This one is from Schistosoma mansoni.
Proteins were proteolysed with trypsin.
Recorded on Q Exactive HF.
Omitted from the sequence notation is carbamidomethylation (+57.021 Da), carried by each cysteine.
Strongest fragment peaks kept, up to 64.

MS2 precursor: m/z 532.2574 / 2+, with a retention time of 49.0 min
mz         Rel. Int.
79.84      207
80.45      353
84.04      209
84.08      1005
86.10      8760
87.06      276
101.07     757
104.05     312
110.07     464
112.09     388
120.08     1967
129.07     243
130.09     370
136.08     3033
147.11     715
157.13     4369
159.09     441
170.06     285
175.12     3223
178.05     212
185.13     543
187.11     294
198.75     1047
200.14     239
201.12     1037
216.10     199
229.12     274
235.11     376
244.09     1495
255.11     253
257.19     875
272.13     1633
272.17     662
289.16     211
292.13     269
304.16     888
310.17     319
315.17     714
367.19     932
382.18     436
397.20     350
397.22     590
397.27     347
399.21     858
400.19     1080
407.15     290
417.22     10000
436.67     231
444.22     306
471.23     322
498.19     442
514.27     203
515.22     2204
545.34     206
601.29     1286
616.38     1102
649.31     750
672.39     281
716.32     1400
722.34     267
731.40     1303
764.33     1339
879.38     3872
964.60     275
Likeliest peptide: AIYDSFGYK - 99%
Modified residues: none | Formula: C51H70N10O15 | Theoretical neutral mass: 1062.5022 Da | Precursor error: -1.8 ppm | Share of listed intensity explained: 42% | Observed mass: 1062.500 Da
Fragment annotation: y1 = 147.11, y2 = 310.17, y3 = 367.19, y4 = 514.27, y5 = 601.29, y6 = 716.32, y7 = 879.38, b2 = 185.13, y1-17 = 130.09, a2 = 157.13, int(SFG) = 292.13, int(DSFG) = 407.15, Imm-K-17 = 84.08, Imm-L/I = 86.10, Imm-F = 120.08, Imm-Y = 136.08